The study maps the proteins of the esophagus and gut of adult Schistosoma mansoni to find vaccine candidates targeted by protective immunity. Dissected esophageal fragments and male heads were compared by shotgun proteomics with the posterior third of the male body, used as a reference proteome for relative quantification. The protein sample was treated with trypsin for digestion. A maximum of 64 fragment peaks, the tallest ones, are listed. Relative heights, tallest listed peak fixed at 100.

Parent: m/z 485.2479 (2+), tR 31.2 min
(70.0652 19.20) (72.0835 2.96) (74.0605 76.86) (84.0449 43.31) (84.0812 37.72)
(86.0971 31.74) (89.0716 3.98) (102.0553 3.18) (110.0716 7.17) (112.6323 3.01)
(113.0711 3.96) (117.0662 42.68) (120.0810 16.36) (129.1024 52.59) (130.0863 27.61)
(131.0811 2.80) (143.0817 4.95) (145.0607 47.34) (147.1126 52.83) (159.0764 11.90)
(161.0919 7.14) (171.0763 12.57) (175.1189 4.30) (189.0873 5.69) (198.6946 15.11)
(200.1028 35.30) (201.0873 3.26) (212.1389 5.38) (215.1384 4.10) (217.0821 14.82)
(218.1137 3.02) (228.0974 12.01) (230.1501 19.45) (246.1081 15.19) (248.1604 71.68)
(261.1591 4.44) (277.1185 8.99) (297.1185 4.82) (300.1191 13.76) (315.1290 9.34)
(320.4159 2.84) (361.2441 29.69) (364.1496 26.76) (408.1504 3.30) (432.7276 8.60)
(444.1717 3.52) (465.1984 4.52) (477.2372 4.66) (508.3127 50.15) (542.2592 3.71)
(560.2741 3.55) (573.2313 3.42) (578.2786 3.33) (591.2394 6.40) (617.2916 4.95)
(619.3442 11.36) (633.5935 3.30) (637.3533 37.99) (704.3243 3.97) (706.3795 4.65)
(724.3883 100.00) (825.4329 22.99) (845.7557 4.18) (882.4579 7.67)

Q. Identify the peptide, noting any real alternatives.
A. SGTSEFLTK
P(correct): 99%

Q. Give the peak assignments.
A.
mz,ion
74.0605,imm T
84.0449,imm E-H2O
84.0812,imm K-NH3
86.0971,imm L/I
102.0553,imm E
117.0662,a(2)
120.0810,imm F
129.1024,y(1)-H2O
130.0863,y(1)-NH3
131.0811,int(GT-CO)
145.0607,b(2)
147.1126,y(1)
159.0764,int(GT)
161.0919,int(TS-CO)
171.0763,int(TS-H2O)
189.0873,int(TS)
215.1384,int(LT)
217.0821,int(SE)
218.1137,a(3)
228.0974,b(3)-H2O
230.1501,y(2)-H2O
246.1081,b(3)
248.1604,y(2)
261.1591,int(FL)
277.1185,int(EF)
315.1290,b(4)-H2O
361.2441,y(3)
364.1496,int(SEF)
432.7276,y(8)-H2O^2
444.1717,b(5)-H2O
465.1984,int(TSEF)
477.2372,int(SEFL)
508.3127,y(4)
591.2394,b(6)-H2O
619.3442,y(5)-H2O
637.3533,y(5)
704.3243,b(7)-H2O
706.3795,y(6)-H2O
724.3883,y(6)
825.4329,y(7)
882.4579,y(8)

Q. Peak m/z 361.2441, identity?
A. Identity of m/z 361.2441: y(3) - the last 3 residues (LTK), charge 1+.

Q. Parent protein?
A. HATPase_c domain-containing protein (A0A5K4FAB9), residues 169 to 177 (shared; other genes: 2).